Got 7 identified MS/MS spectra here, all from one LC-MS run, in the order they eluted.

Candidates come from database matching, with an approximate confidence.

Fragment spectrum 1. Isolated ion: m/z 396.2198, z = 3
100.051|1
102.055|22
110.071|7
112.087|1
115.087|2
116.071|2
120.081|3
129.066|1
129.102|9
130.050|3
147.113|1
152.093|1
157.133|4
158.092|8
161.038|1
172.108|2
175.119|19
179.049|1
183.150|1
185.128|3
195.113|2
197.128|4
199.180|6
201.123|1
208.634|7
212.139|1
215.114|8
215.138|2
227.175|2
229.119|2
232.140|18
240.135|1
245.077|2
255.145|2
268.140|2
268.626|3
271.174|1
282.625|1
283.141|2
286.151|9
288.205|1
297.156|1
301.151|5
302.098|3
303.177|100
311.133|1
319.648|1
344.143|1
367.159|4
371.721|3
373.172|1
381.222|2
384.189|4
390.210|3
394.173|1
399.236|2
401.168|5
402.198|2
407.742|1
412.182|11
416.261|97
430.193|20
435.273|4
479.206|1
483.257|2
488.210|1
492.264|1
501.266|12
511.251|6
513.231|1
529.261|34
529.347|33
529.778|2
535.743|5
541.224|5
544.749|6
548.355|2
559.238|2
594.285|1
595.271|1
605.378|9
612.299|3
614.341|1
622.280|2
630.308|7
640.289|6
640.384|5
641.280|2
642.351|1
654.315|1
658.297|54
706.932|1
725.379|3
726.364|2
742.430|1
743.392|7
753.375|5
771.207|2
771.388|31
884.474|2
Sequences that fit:
1. KGDEVEIIAGR (confident)
Elemental formula: C50H87N15O18
Mass error: +1.9 ppm
Intensity explained: 72%
Backbone bonds with an ion: 10 of 10
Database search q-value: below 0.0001
From protein: Large ribosomal subunit protein uL24 (rplX, B2UQM2)
Protein positions: 7-17
Order taken from the database: none
Ions assigned:
102.06	imm E
112.09	imm R-NH3
129.07	int(AG)
152.09	y3²⁺
157.13	int(IA-CO)
158.09	y1-NH3
175.12	y1
185.13	int(IA)
199.18	int(II-CO)
201.12	int(EV-CO)
208.63	y4²⁺
215.11	y2-NH3
227.18	int(II)
229.12	int(EV)
232.14	y2
245.08	int(DE)
283.14	b3-H2O
286.15	y3-NH3
301.15	b3
302.10	int(GDE)
303.18	y3
344.14	int(DEV)
399.24	y4-NH3
401.17	int(GDEV)
402.20	a4
412.18	b4-H2O
416.26	y4
430.19	b4
492.26	y9-H2O²⁺
501.27	y9²⁺
511.25	b5-H2O
529.26	b5
529.35	y5
529.78	y10²⁺
640.29	b6-H2O
641.28	b6-NH3
743.39	a7
753.38	b7-H2O
771.39	b7
884.47	b8
Another precursor seems to contribute: KDEAHGLFLR/3 at m/z 395.88, with y2 288.21, b3 373.17, y3 435.27, y4 548.36, y5 605.38

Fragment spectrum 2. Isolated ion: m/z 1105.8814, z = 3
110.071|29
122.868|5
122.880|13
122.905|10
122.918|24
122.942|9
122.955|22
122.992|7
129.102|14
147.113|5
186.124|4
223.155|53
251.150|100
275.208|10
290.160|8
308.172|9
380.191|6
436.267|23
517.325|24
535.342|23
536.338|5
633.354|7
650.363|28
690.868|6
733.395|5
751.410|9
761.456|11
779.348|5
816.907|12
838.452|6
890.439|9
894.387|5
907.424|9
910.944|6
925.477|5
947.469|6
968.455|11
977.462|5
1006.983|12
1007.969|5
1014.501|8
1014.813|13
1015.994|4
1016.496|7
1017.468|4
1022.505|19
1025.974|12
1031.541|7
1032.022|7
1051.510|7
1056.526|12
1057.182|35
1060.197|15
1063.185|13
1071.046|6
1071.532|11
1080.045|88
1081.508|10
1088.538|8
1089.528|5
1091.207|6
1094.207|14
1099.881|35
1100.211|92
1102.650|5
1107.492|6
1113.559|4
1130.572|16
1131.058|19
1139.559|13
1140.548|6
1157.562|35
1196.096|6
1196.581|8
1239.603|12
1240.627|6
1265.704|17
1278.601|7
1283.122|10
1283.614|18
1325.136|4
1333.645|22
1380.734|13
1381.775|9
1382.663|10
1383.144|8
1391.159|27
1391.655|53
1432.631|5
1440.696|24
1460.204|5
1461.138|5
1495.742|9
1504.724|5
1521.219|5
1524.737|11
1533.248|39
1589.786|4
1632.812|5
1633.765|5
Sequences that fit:
1. HLGKVDTSSMTPPANFHDDYANRPEFLKK (confident)
Elemental formula: C147H223N41O45S
Mass error: +2.4 ppm
Intensity explained: 75%
Backbone bonds with an ion: 22 of 28
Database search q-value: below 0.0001
From protein: Sulfatase (Amuc_1074, B2UR15)
Protein positions: 215-243
Order taken from the database: P12-A14, A21-R23, P24-E25, F26-L27
Ions assigned:
110.07	imm H
129.10	y1-H2O
147.11	y1
186.12	int(GK)
223.16	a2
251.15	b2
275.21	y2
290.16	b3-H2O
308.17	b3
380.19	int(PPAN)
436.27	b4
517.33	b5-H2O
535.34	b5
633.35	y10²⁺
650.36	b6
690.87	y11²⁺
733.40	b7-H2O
751.41	b7
761.46	y6
816.91	y13²⁺
838.45	b8
890.44	y14²⁺
910.94	b17²⁺
925.48	b9
947.47	y15²⁺
968.46	b18²⁺
1017.47	b19-NH3²⁺
1022.51	y17-H2O²⁺
1025.97	b19²⁺
1056.53	b10
1060.20	y28³⁺
1071.05	y18-H2O²⁺
1071.53	y18-NH3²⁺
1080.05	y18²⁺
1099.88	parent-H2O³⁺
1100.21	parent-NH3³⁺
1102.65	y9
1107.49	b20²⁺
1130.57	y19²⁺
1139.56	b11-H2O
1140.55	b11-NH3
1157.56	b11
1196.10	y20²⁺
1239.60	y21²⁺
1265.70	y10
1283.12	y22²⁺
1283.61	y22²⁺ iso1
1325.14	y23-NH3²⁺
1333.65	y23²⁺
1380.73	y11
1382.66	y24-NH3²⁺
1391.16	b25²⁺
1391.66	b25²⁺ iso1
1440.70	y25²⁺
1495.74	y12
1504.72	y26²⁺
1521.22	b27²⁺
1524.74	y27-NH3²⁺
1533.25	y27²⁺
1589.79	y28²⁺
1632.81	y13

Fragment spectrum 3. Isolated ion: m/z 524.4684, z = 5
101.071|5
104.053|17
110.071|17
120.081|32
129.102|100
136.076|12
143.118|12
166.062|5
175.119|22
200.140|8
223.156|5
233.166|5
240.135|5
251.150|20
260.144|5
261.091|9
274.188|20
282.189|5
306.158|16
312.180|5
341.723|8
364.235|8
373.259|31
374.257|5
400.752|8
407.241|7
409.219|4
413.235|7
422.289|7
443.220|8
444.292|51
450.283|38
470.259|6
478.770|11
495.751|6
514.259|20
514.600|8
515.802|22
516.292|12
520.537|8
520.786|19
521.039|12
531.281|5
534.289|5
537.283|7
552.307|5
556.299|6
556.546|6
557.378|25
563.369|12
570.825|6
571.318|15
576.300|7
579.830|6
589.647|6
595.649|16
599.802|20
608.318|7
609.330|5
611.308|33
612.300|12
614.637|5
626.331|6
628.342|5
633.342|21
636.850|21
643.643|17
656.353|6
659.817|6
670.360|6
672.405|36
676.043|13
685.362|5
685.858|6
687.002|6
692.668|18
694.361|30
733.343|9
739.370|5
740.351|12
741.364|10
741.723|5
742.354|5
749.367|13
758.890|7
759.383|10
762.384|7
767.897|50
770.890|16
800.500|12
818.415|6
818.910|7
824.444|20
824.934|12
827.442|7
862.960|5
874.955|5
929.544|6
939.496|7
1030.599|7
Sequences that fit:
1. MKIGIFSDLHNRTDHLEPAMHR (confident)
Elemental formula: C113H180N36O32S2
Mass error: +1.9 ppm
Intensity explained: 20%
Backbone bonds with an ion: 13 of 21
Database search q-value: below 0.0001
From protein: Phosphodiesterase, MJ0936 family (Amuc_0099, B2ULQ0)
Protein positions: 1-22
Order taken from the database: M1-K2, G4-I5, L9-D14, H15-L16
Ions assigned:
104.05	imm M
110.07	imm H
120.08	imm F
175.12	y1
260.14	b2
306.16	y5²⁺
312.18	y2
443.22	y3
495.75	y8²⁺
514.26	y4
576.30	y14³⁺
611.31	y5
614.64	y15³⁺
643.64	y16³⁺
692.67	y17³⁺
740.35	y6
749.37	y19³⁺
Another precursor seems to contribute: AKLHIFDNQTEKDLAVVR/4 at m/z 525.04, with b2 200.14, y2 274.19, y3 373.26, y4 444.29, b4 450.28, y5 557.38, b5 563.37, y6 672.41, y7 800.50, y8 929.54

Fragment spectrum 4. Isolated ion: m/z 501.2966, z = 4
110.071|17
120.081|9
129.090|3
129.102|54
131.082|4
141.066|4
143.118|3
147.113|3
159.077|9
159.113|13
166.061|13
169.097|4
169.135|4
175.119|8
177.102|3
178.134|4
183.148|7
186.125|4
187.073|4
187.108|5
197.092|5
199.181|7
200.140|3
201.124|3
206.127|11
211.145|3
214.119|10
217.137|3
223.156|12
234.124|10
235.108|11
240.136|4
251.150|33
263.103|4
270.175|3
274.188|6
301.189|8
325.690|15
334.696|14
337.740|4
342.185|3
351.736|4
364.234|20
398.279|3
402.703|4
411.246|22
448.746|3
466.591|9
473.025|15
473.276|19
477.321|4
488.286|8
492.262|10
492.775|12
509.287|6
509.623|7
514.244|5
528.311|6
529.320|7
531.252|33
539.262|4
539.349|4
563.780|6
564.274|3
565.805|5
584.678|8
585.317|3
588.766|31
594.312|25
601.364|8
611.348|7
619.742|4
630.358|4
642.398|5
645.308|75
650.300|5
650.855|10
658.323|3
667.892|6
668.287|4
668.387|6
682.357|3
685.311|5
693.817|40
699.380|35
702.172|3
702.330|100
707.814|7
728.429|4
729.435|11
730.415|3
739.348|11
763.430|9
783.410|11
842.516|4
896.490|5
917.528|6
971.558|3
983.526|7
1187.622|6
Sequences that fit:
1. LHLIKPLGFSLDEKHVR (confident)
Elemental formula: C93H152N26O23
Mass error: +2.5 ppm
Intensity explained: 37%
Backbone bonds with an ion: 16 of 16
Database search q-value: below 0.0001
From protein: Putative tRNA (cytidine(34)-2'-O)-methyltransferase (Amuc_1574, B2ULK7)
Protein positions: 32-48
Order taken from the database: none
Ions assigned:
110.07	imm H
120.08	imm F
175.12	y1
206.13	y3²⁺
223.16	a2
251.15	b2
270.18	y4²⁺
274.19	y2
325.69	y5-H2O²⁺
334.70	y5²⁺
351.74	b6²⁺
364.23	b3
411.25	y3
448.75	y7²⁺
466.59	y12³⁺
473.03	y16⁴⁺
473.28	y16⁴⁺ iso1
477.32	b4
492.26	y8²⁺
509.29	y13³⁺
509.62	y13³⁺ iso1
539.35	y4
565.81	y9²⁺
584.68	y15³⁺
585.32	y10-H2O²⁺
594.31	y10²⁺
630.36	y16³⁺
650.86	y11²⁺
667.89	b12²⁺
668.39	y5
699.38	y12²⁺
763.43	y13²⁺
783.41	y6
896.49	y7
983.53	y8
1187.62	y10

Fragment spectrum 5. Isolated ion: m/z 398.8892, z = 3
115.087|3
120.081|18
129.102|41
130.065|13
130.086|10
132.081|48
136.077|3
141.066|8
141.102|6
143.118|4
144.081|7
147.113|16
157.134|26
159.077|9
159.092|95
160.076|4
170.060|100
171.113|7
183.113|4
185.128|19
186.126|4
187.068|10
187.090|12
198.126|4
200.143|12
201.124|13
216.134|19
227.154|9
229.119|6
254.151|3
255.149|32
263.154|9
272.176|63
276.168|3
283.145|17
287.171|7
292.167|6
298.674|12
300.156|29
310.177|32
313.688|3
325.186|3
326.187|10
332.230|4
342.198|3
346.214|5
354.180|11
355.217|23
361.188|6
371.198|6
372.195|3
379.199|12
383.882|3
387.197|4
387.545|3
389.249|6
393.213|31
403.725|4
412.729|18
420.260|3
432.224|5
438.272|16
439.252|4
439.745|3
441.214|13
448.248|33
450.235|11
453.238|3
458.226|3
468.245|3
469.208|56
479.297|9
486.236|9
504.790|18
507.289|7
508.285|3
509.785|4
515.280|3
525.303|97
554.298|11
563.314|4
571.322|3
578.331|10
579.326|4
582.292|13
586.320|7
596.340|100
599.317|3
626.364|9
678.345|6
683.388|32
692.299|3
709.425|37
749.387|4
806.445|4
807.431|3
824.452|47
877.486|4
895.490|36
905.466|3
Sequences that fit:
1. WIADLASKYK (confident)
Elemental formula: C57H87N13O15
Mass error: +1.1 ppm
Intensity explained: 63%
Backbone bonds with an ion: 9 of 9
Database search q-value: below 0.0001
From protein: Uncharacterized protein (Amuc_1267, B2URK7)
Protein positions: 95-104
Order taken from the database: none
Ions assigned:
129.10	y1-H2O
130.09	y1-NH3
136.08	imm Y
141.07	int(AS-H2O)
147.11	y1
157.13	int(IA-CO)
159.08	int(AS)
159.09	imm W
185.13	int(IA)
198.13	int(SK-H2O)
201.12	int(DL-CO)
216.13	int(SK)
229.12	int(DL)
254.15	y4-H2O²⁺
263.15	y4²⁺
272.18	a2
287.17	int(ASK)
292.17	y2-H2O
298.67	y5²⁺
300.16	int(IAD)
310.18	y2
346.21	y6-H2O²⁺
355.22	y6²⁺
361.19	int(SKY-H2O)
379.20	int(SKY)
393.21	parent-NH3³⁺
403.73	y7-H2O²⁺
412.73	y7²⁺
420.26	y3-H2O
438.27	y3
448.25	y8²⁺
450.24	int(ASKY)
486.24	b4
504.79	y9²⁺
507.29	y4-H2O
525.30	y4
571.32	a5
578.33	y5-H2O
596.34	y5
599.32	b5
709.43	y6
806.45	y7-H2O
807.43	y7-NH3
824.45	y7
877.49	y8-H2O
895.49	y8

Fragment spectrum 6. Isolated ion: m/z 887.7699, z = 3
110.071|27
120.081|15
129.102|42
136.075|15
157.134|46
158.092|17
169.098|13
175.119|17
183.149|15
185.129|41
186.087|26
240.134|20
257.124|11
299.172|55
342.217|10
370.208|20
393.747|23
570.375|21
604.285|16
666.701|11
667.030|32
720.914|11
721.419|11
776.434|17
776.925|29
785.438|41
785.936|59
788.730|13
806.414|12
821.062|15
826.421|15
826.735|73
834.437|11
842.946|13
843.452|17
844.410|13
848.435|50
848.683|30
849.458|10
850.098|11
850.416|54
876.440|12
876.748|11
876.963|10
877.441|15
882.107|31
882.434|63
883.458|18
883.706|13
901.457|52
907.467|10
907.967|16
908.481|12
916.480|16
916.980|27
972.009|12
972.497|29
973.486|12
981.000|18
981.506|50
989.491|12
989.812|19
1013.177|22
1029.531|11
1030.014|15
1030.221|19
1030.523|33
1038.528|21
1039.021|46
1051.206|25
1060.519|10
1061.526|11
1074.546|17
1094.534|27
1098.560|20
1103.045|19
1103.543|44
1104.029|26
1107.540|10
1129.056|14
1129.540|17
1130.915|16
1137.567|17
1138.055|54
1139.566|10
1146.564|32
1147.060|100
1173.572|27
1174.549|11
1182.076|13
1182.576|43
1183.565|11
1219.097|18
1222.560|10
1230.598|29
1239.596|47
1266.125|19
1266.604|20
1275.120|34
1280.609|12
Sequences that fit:
1. IANASEDEFDEQGAAVLDRLRWR (confident)
Elemental formula: C114H177N35O39
Mass error: -2.4 ppm
Intensity explained: 43%
Backbone bonds with an ion: 12 of 22
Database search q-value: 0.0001
From protein: Uncharacterized protein (Amuc_1910, B2UNK8)
Protein positions: 286-308
Order taken from the database: I1-A2, Q12-D18, R19-W22
Ions assigned:
120.08	imm F
157.13	a2
158.09	y1-NH3
175.12	y1
185.13	b2
257.12	int(ANA)
299.17	b3
370.21	b4
393.75	y5²⁺
720.91	y12²⁺
721.42	y12²⁺ iso1
776.43	y13-H2O²⁺
776.93	y13-NH3²⁺
785.44	y13²⁺
785.94	y13²⁺ iso1
834.44	y14-NH3²⁺
842.95	y14²⁺
843.45	y14²⁺ iso1
882.11	parent-NH3³⁺
882.43	parent-NH3³⁺ iso1
907.47	y15-H2O²⁺
907.97	y15-NH3²⁺
916.48	y15²⁺
916.98	y15²⁺ iso1
972.01	y16-H2O²⁺
972.50	y16-NH3²⁺
981.00	y16²⁺
1030.01	y17-NH3²⁺
1030.52	y17-NH3²⁺ iso1
1038.53	y17²⁺
1039.02	y17²⁺ iso1
1094.53	y18-NH3²⁺
1103.05	y18²⁺
1103.54	y18²⁺ iso1
1138.06	y19-NH3²⁺
1146.56	y19²⁺
1173.57	y20-NH3²⁺
1182.08	y20²⁺
1230.60	y21-NH3²⁺

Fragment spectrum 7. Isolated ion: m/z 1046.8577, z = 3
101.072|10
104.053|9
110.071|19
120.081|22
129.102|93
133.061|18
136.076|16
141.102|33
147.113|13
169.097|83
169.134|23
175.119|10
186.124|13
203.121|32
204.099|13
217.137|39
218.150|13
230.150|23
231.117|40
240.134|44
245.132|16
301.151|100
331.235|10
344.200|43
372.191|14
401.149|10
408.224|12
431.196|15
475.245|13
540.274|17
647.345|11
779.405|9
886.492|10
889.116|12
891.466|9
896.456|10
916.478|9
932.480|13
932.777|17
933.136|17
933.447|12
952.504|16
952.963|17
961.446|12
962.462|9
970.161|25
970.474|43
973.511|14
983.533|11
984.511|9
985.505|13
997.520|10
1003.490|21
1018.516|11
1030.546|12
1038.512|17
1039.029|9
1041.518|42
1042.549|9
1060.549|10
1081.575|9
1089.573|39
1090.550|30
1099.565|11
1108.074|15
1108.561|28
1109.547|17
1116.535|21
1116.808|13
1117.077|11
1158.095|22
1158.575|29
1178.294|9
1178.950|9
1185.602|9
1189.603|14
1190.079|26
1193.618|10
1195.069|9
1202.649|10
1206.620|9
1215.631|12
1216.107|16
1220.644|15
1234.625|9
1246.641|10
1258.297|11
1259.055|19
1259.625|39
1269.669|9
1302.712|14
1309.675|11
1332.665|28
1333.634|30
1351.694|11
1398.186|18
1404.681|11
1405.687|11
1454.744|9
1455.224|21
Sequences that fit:
1. MVLMFSDHPDIFEFINTKNRQEDIAK (probable)
Elemental formula: C140H216N36O42S2
Mass error: +6.3 ppm
Intensity explained: 26%
Backbone bonds with an ion: 11 of 25
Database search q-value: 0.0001
From protein: Vitamin B12-dependent ribonucleotide reductase (Amuc_1970, B2UNR7)
Protein positions: 286-311
Order taken from the database: M1-V2, F5-D7, P9-D10, I11-N16, T17-K18, N19-D23
Ions assigned:
101.07	imm Q
104.05	imm M
110.07	imm H
120.08	imm F
129.10	y1-H2O
147.11	y1
203.12	a2
218.15	y2
231.12	b2
331.24	y3
344.20	b3
475.25	b4
973.51	y8
983.53	y16²⁺
1089.57	y18²⁺
1158.10	y19²⁺
1202.65	y10
1206.62	y20-H2O²⁺
1332.67	y22²⁺
1398.19	y23²⁺
1404.68	b23²⁺
1454.74	y24²⁺

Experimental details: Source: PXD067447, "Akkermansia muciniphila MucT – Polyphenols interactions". The sample was prepared from Akkermansia muciniphila ATCC BAA-835. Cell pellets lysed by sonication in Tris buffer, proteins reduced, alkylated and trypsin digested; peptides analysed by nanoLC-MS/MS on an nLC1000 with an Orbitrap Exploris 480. Sample details: strain: MucT (ATCC BAA-835); material: cells; medium: basal medium; treatment: vehicle control; time: 21 h. Protein digestion was performed with trypsin. Recorded with HCD fragmentation (instrument: Orbitrap Exploris 480).